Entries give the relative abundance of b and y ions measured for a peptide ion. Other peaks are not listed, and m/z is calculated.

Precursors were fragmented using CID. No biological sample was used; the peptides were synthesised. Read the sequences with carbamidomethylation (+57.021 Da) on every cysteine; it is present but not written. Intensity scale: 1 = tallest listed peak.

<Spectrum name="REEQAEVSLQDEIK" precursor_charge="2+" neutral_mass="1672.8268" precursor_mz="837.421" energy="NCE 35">
<MZ>260.197 286.151 389.239 415.194 416.724 421.704 465.220 466.258 504.266 521.762 543.252 566.298 614.289 630.328 632.325 643.305 694.849 707.826 743.332 745.409 759.370 764.368 832.441 842.400 929.432 931.509 1042.516 1060.552 1131.589 1170.575 1259.648 1285.602 1388.690 1414.645 1517.733 1527.729</MZ>
<relInt>0.11 0.05 0.14 0.12 0.03 0.02 0.02 0.01 0.18 0.01 0.14 0.01 0.25 0.01 0.12 0.04 0.01 0.11 1.00 0.21 0.01 0.05 0.06 0.34 0.28 0.27 0.56 0.06 0.06 0.40 0.09 0.61 0.04 0.69 0.03 0.40</relInt>
<annotation>"y2" "b2" "y3" "b3" "y7(2+)" "b7(2+)" "b8(2+)" "y8(2+)" "y4" "b9(2+)" "b4" "y10(2+)" "b5" "y11(2+)" "y5" "b11(2+)" "y12(2+)" "b12(2+)" "b6" "y6" "y13(2+)" "b13(2+)" "y7" "b7" "b8" "y8" "b9" "y9" "y10" "b10" "y11" "b11" "y12" "b12" "y13" "b13"</annotation>
</Spectrum>

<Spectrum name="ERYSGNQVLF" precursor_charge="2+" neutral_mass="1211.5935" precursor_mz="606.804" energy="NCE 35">
<MZ>279.170 286.151 297.138 354.159 378.239 418.188 449.214 467.723 524.265 536.246 542.283 593.268 620.340 677.362 707.311 764.394 835.369 927.457 934.438 1047.522 1083.558</MZ>
<relInt>0.19 0.01 0.01 0.01 0.02 0.02 0.01 0.28 1.00 0.01 0.01 0.01 0.01 0.01 0.02 0.01 0.07 0.02 0.40 0.09 0.01</relInt>
<annotation>"y2" "b2" "b5(2+)" "b6(2+)" "y3" "b7(2+)" "b3" "b8(2+)" "b9(2+)" "b4" "y9(2+)" "b5" "y5" "y6" "b6" "y7" "b7" "y8" "b8" "b9" "y9"</annotation>
</Spectrum>

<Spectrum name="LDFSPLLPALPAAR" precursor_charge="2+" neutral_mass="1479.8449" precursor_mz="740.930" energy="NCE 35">
<MZ>229.118 246.156 317.193 348.214 376.187 404.756 414.246 461.298 463.219 509.824 527.330 553.340 560.271 598.367 626.874 673.356 684.388 695.420 786.440 808.504 883.492 921.588 954.529 1018.641 1067.614 1105.673 1164.666 1235.703 1252.741 1306.741 1367.768</MZ>
<relInt>0.01 0.01 0.01 0.01 0.01 0.01 0.12 0.01 0.06 0.13 0.01 0.05 0.01 0.01 0.03 0.07 0.01 1.00 0.44 0.08 0.01 0.02 0.01 0.28 0.09 0.03 0.01 0.01 0.01 0.01 0.01</relInt>
<annotation>"b2" "y2" "y3" "y7(2+)" "b3" "y8(2+)" "y4" "y9(2+)" "b4" "y10(2+)" "y5" "y11(2+)" "b5" "y6" "y12(2+)" "b6" "y13(2+)" "y7" "b7" "y8" "b8" "y9" "b9" "y10" "b10" "y11" "b11" "b12" "y12" "b13" "y13"</annotation>
</Spectrum>

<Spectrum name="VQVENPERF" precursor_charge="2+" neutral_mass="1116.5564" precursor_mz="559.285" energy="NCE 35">
<MZ>166.086 228.134 274.645 322.187 327.203 331.666 396.188 445.722 451.230 456.245 476.746 509.751 548.283 570.288 662.326 667.341 791.368 796.384 890.437 952.485 1018.495</MZ>
<relInt>0.01 0.46 0.01 0.07 0.17 0.01 0.01 0.03 0.02 0.11 0.39 0.11 0.35 0.06 0.31 0.01 0.47 0.03 1.00 0.02 0.01</relInt>
<annotation>"y1" "b2" "y4(2+)" "y2" "b3" "y5(2+)" "y6(2+)" "y7(2+)" "y3" "b4" "b8(2+)" "y8(2+)" "y4" "b5" "y5" "b6" "y6" "b7" "y7" "b8" "y8"</annotation>
</Spectrum>

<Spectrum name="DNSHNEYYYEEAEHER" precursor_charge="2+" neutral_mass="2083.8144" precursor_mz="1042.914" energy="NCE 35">
<MZ>304.162 441.220 454.168 512.194 531.728 568.211 570.263 593.725 613.260 641.300 694.791 697.254 758.287 759.313 770.343 816.334 822.808 860.317 884.864 891.337 899.385 928.380 955.859 1023.380 1062.449 1186.444 1225.512 1315.486 1388.575 1444.529 1515.566 1517.618 1631.661 1644.609 1768.720 1781.667 1910.710</MZ>
<relInt>0.02 0.37 0.14 0.01 0.01 0.23 0.21 0.01 0.02 0.42 0.01 0.41 0.08 0.03 0.53 0.08 0.04 0.47 0.63 0.01 0.56 0.44 0.02 0.43 0.98 0.18 1.00 0.27 0.77 0.15 0.09 0.45 0.41 0.15 0.01 0.05 0.05</relInt>
<annotation>"y2" "y3" "b4" "b8(2+)" "y8(2+)" "b5" "y4" "b9(2+)" "y9(2+)" "y5" "y10(2+)" "b6" "b12(2+)" "y11(2+)" "y6" "y12(2+)" "b13(2+)" "b7" "y13(2+)" "b14(2+)" "y7" "y14(2+)" "b15(2+)" "b8" "y8" "b9" "y9" "b10" "y10" "b11" "b12" "y11" "y12" "b13" "y13" "b14" "b15"</annotation>
</Spectrum>

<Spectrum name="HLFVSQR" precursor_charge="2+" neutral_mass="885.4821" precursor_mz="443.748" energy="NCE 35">
<MZ>175.119 245.143 249.147 251.150 303.178 375.219 390.210 398.219 489.278 497.287 584.319 636.346 712.378 749.430</MZ>
<relInt>0.04 0.01 0.01 0.53 0.01 0.07 0.06 0.07 0.15 0.03 0.01 1.00 0.02 0.18</relInt>
<annotation>"y1" "y4(2+)" "b4(2+)" "b2" "y2" "y6(2+)" "y3" "b3" "y4" "b4" "b5" "y5" "b6" "y6"</annotation>
</Spectrum>

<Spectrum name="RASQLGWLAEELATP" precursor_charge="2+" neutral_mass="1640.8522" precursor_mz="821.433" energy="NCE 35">
<MZ>288.155 315.178 400.214 401.239 443.236 492.275 530.282 556.320 613.342 621.317 659.325 677.859 713.378 730.362 763.902 799.421 843.446 912.505 983.542 1029.525 1086.547 1112.585 1199.631 1241.627 1327.689 1354.711 1414.721 1425.749 1526.796</MZ>
<relInt>0.01 0.01 0.01 0.01 0.01 0.01 0.01 0.02 0.01 0.05 0.01 0.07 0.20 0.01 1.00 0.05 0.01 0.04 0.03 0.01 0.01 0.02 0.01 0.03 0.01 0.03 0.01 0.09 0.02</relInt>
<annotation>"y3" "b3" "b7(2+)" "y4" "b4" "b9(2+)" "y5" "b5" "b6" "b11(2+)" "y6" "b12(2+)" "b13(2+)" "y7" "b14(2+)" "b7" "y8" "b8" "b9" "y9" "y10" "b10" "y11" "b11" "y12" "b12" "y13" "b13" "b14"</annotation>
</Spectrum>

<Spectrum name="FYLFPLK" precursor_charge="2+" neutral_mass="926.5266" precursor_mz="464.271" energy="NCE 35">
<MZ>147.113 260.197 311.139 357.250 390.736 424.223 504.318 571.292 617.402 668.344 780.465 781.428</MZ>
<relInt>0.01 0.01 0.40 0.07 0.01 0.09 0.19 0.02 1.00 0.01 0.06 0.04</relInt>
<annotation>"y1" "y2" "b2" "y3" "y6(2+)" "b3" "y4" "b4" "y5" "b5" "y6" "b6"</annotation>
</Spectrum>

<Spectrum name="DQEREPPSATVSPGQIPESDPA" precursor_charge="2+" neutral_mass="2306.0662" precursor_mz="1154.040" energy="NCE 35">
<MZ>373.135 389.167 518.209 529.237 615.262 649.305 658.279 726.342 728.346 755.332 790.371 846.913 852.385 856.405 895.439 913.426 939.417 959.961 967.976 1003.477 1010.454 1010.479 1096.527 1097.511 1109.517 1111.501 1196.579 1210.570 1297.602 1297.627 1368.664 1394.655 1451.676 1455.696 1552.749 1579.735 1649.802 1692.819 1778.844 1789.871 1918.914 1934.945</MZ>
<relInt>0.01 0.01 0.01 0.05 0.77 0.01 0.22 0.01 0.15 0.03 0.01 0.10 0.01 0.01 0.03 0.03 0.07 0.11 0.02 0.11 0.98 0.98 0.02 0.65 0.05 0.13 0.03 0.78 0.89 0.89 0.03 0.01 0.03 0.01 0.02 0.18 0.16 1.00 0.02 0.01 0.01 0.01</relInt>
<annotation>"b3" "y4" "y5" "b4" "y6" "b12(2+)" "b5" "b14(2+)" "y7" "b6" "b15(2+)" "b16(2+)" "b7" "y8" "b17(2+)" "y9" "b8" "b18(2+)" "y19(2+)" "b19(2+)" "b9" "y10" "y21(2+)" "y11" "b21(2+)" "b10" "y12" "b11" "b12" "y13" "y14" "b13" "b14" "y15" "y16" "b15" "y17" "b16" "y18" "b17" "b18" "y19"</annotation>
</Spectrum>